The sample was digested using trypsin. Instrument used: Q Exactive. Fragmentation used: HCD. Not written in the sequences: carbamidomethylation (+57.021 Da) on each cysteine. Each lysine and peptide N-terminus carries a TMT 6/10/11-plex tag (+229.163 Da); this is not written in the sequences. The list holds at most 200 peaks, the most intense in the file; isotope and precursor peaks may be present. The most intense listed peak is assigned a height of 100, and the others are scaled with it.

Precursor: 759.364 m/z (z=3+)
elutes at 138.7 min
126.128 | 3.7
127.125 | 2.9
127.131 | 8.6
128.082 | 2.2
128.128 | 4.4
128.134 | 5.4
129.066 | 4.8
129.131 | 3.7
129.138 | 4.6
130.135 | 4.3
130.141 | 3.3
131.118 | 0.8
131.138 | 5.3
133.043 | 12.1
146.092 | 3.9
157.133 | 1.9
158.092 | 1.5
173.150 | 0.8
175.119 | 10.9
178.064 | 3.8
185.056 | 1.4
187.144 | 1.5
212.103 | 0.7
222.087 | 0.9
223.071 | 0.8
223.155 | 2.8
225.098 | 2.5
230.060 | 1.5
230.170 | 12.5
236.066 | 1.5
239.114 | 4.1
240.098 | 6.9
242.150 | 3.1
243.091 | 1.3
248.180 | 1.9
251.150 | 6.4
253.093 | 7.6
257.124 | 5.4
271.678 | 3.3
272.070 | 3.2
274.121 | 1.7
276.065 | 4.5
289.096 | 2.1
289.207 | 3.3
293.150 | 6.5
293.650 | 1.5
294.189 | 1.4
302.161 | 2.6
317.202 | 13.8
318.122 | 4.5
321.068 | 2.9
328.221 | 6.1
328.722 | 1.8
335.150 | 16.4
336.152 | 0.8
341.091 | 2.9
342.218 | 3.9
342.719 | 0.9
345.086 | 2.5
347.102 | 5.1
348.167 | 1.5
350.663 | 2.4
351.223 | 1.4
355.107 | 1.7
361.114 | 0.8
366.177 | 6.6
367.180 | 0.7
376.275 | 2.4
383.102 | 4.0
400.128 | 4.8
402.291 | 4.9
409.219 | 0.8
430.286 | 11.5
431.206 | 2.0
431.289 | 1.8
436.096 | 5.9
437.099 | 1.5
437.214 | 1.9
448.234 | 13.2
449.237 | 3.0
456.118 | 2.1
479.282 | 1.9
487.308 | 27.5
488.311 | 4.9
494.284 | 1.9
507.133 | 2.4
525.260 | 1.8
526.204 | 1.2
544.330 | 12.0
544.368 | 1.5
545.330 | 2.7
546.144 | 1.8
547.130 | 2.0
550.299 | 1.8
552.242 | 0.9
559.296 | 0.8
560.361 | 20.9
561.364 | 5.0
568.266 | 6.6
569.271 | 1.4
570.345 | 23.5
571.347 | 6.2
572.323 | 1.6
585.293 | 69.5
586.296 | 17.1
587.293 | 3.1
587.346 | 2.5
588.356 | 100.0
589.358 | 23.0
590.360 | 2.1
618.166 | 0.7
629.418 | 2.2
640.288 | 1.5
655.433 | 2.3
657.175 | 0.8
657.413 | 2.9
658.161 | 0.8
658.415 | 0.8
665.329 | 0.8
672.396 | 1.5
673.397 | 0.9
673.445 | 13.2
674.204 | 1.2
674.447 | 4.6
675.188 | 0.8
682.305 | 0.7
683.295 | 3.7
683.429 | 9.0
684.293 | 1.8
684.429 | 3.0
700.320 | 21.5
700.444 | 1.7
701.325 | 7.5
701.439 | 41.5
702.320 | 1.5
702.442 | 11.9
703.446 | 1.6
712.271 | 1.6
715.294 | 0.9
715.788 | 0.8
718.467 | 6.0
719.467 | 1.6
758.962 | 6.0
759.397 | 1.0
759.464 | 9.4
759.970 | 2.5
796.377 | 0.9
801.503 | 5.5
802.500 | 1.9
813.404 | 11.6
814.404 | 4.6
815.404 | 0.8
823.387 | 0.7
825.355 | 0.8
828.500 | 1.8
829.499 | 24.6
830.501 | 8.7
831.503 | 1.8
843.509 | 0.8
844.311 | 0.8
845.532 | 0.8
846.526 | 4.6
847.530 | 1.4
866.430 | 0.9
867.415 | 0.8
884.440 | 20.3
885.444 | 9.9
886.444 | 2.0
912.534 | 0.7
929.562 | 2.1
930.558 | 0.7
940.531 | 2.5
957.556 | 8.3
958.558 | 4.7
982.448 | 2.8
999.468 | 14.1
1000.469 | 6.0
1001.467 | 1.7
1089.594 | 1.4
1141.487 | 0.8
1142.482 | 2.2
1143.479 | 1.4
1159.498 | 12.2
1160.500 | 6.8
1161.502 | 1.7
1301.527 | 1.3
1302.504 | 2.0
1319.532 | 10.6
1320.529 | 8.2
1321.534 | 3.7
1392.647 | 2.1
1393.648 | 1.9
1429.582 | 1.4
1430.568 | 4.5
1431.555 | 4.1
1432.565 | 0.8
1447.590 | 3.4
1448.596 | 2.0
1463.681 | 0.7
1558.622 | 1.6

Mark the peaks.
175.119 -> y1, 335.150 -> y2, 448.234 -> y3, 585.293 -> y4, 293.150 -> y4(2+), 700.320 -> y5, 350.663 -> y5(2+), 813.404 -> y6, 884.440 -> y7, 999.468 -> y8, 1159.498 -> y9, 1319.532 -> y10, 1447.590 -> y11, 317.202 -> b1, 430.286 -> b2, 487.308 -> b3, 588.356 -> b4, 701.439 -> b5, 829.499 -> b6, 957.556 -> b7, 1392.647 -> b10, 1463.681 -> b11, 158.092 -> y1-NH3, 318.122 -> y2-NH3, 431.206 -> y3-NH3, 568.266 -> y4-NH3, 682.305 -> y5-H2O, 683.295 -> y5-NH3, 796.377 -> y6-NH3, 866.430 -> y7-H2O, 867.415 -> y7-NH3, 982.448 -> y8-NH3, 1141.487 -> y9-H2O, 1142.482 -> y9-NH3, 1301.527 -> y10-H2O, 1302.504 -> y10-NH3, 1429.582 -> y11-H2O, 1430.568 -> y11-NH3, 715.294 -> y11-H2O(2+), 1558.622 -> y12-NH3, 570.345 -> b4-H2O, 683.429 -> b5-H2O, 940.531 -> b7-NH3, 289.207 -> a1, 402.291 -> a2, 560.361 -> a4, 673.445 -> a5, 801.503 -> a6, 929.562 -> a7, 223.155 -> int HL-CO, 225.098 -> int DH-CO, 242.150 -> int IQ, 251.150 -> int HL, 253.093 -> int DH, 257.124 -> int QQ, 274.121 -> int LC, 276.065 -> int CD, 289.096 -> int QC, 321.068 -> int CC, 347.102 -> int CDA, 366.177 -> int IDH, 436.096 -> int CCD, 437.214 -> int AIDH, 507.133 -> int CCDA, 526.204 -> int DHLC, 133.043 -> C(cam) immonium, 230.170 -> whole tag, 126.128 -> tag reporter, 127.125 -> tag reporter, 127.131 -> tag reporter, 128.128 -> tag reporter, 128.134 -> tag reporter, 129.131 -> tag reporter, 129.138 -> tag reporter, 130.135 -> tag reporter, 130.141 -> tag reporter, 131.138 -> tag reporter, 293.650 -> y4(2+)+i, 336.152 -> y2+i, 367.180 -> int IDH+i, 431.289 -> b2+i, 437.099 -> int CCD+i, 449.237 -> y3+i, 488.311 -> b3+i, 561.364 -> a4+i, 569.271 -> y4-NH3+i, 571.347 -> b4-H2O+i, 586.296 -> y4+i, 587.293 -> y4+2i, 589.358 -> b4+i, 590.360 -> b4+2i, 674.447 -> a5+i, 684.293 -> y5-NH3+i, 684.429 -> b5-H2O+i, 701.325 -> y5+i, 702.442 -> b5+i, 703.446 -> b5+2i, 802.500 -> a6+i, 814.404 -> y6+i, 815.404 -> y6+2i, 830.501 -> b6+i, 831.503 -> b6+2i, 885.444 -> y7+i, 886.444 -> y7+2i, 930.558 -> a7+i, 958.558 -> b7+i, 1000.469 -> y8+i, 1001.467 -> y8+2i, 1143.479 -> y9-NH3+i, 1160.500 -> y9+i, 1161.502 -> y9+2i, 1320.529 -> y10+i, 1321.534 -> y10+2i, 1393.648 -> b10+i, 1448.596 -> y11+i

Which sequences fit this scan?
SLGTIQQCCDAIDHLCR, probability 99%

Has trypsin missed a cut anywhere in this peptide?
Zero missed sites.

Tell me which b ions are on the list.
b1, b2, b3, b4, b5, b6, b7, b10 and b11.